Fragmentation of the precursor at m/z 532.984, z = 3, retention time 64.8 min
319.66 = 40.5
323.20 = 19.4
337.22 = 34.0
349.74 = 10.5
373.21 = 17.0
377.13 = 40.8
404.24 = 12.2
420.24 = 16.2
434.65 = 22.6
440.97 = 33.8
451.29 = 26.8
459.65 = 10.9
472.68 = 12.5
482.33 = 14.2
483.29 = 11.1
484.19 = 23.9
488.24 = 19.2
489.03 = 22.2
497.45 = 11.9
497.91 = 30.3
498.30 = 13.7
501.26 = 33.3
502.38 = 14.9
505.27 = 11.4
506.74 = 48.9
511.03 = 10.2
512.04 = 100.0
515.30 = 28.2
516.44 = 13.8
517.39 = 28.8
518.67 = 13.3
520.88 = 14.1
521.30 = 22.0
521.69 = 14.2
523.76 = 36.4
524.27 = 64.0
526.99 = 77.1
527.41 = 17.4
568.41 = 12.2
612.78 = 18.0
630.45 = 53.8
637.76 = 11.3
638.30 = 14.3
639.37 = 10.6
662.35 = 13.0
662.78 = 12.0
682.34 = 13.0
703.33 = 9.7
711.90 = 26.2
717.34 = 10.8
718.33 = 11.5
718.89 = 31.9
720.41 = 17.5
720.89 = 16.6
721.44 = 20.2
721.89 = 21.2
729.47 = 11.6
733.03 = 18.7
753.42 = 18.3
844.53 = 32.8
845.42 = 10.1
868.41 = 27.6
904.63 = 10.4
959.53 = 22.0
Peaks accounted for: 373.21 -> y3 +VVR, 501.26 -> y4 +Q, 638.30 -> y5 +H, 319.66 -> y5(2+), 753.42 -> y6 +D, 377.13 -> y6(2+), 868.41 -> y7 +D, 434.65 -> y7(2+), 404.24 -> b1 +(+304.21)-V, 517.39 -> b2 +L, 630.45 -> b3 +L, 729.47 -> b4 +V, 844.53 -> b5 +D, 959.53 -> b6 +D, 612.78 -> b8(2+) +HQ, 662.35 -> b9(2+) +V, 711.90 -> b10(2+) +V, 526.99 -> parent-H2O(3+), 502.38 -> y4 iso1, 845.42 -> b5 iso1
Leading candidate: (+304.21)-VLLVDDHQVVR (prob. 99%)
Mods: a TMTpro tag on the N-terminus
Molecular formula: C65[13C]7H122N18[15N]2O20
Calculated monoisotopic mass: 1595.9320 Da
Explained intensity: 36%
Backbone bonds with an ion: 10 of 10

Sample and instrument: Derived from Streptomyces formicae. Experimental condition: material: whole-cell biomass; medium: SFM agar; time: 5 days growth. Proteolytic enzyme: trypsin. For these measurements the instrument was Orbitrap Eclipse and fragmentation was done by CID. Expect fragment mass errors of up to 0.5 m/z.